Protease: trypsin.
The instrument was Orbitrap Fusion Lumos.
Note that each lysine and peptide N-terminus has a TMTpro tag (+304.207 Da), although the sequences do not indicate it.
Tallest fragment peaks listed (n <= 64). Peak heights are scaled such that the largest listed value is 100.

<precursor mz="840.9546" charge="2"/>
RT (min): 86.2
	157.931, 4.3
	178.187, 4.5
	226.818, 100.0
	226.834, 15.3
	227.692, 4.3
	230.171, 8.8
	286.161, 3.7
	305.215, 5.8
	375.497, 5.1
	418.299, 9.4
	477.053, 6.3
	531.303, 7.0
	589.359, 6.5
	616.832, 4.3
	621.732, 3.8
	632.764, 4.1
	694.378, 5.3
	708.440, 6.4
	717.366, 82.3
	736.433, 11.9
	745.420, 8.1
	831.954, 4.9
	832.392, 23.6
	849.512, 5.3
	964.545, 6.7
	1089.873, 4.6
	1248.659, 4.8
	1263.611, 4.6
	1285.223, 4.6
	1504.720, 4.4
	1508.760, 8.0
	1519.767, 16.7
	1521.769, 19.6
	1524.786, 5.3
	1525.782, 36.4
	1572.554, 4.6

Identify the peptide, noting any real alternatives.
LGNFIN[Deamidated]GELWGR - secure, 99%

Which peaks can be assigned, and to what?
* 531.303 = y4
* 717.366 = y6
* 832.392 = y7
* 1263.611 = y11
* 418.299 = b1
* 589.359 = b3
* 736.433 = b4
* 849.512 = b5
* 964.545 = b6
* 708.440 = a4
* 831.954 = p-H2O(2+)
* 305.215 = intact tag